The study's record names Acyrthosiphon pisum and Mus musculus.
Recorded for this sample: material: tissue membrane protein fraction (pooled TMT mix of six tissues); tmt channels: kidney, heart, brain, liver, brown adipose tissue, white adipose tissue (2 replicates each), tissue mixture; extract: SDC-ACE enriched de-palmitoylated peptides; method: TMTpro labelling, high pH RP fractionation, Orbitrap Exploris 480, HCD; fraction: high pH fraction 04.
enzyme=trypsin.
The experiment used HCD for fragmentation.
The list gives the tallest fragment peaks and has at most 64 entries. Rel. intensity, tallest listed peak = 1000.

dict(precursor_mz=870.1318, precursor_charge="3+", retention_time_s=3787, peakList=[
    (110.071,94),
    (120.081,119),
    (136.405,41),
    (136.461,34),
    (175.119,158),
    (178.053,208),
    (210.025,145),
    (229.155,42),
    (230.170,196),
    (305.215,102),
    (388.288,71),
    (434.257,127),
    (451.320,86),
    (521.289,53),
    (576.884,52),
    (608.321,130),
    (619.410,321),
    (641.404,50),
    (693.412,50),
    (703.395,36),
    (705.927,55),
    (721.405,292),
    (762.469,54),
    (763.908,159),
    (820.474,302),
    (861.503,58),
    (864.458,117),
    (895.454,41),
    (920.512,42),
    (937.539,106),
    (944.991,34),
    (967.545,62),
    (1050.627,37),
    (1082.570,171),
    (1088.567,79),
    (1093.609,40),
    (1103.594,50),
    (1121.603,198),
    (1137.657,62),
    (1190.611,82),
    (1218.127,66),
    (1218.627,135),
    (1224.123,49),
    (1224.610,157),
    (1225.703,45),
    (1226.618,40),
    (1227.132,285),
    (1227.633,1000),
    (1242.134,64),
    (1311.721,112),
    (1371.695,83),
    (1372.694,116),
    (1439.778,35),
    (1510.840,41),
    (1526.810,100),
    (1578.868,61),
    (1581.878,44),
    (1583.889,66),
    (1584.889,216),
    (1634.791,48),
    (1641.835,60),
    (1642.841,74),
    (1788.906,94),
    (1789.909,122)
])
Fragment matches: 120.081 -> Imm-F | 175.119 -> y1 | 305.215 -> whole tag | 434.257 -> b1 | 521.289 -> b2 | 608.321 -> b3 | 693.412 -> a4 | 703.395 -> b4-H2O | 721.405 -> b4 | 763.908 -> y11++ | 820.474 -> b5 | 864.458 -> precursor-NH3+++ | 920.512 -> y5-NH3 | 937.539 -> y5 | 967.545 -> b6 | 1050.627 -> y6 | 1082.570 -> b7 | 1137.657 -> y7 | 1311.721 -> y9 | 1439.778 -> y10 | 1526.810 -> y11 | 1641.835 -> y12 | 1642.841 -> y12 13C | 1788.906 -> y13 | 1789.909 -> y13 13C
Putative peptide: [TMTpro]-ESSLVFDSQSSSISNK[TMTpro]ER
Confidence: very high
Mods: a TMTpro tag on the N-terminus and a TMTpro tag on K16
Matched intensity: 37%
Bonds covered: 13 of 17
Taxon: Mus musculus
Order not shown by the fragments: S14-E17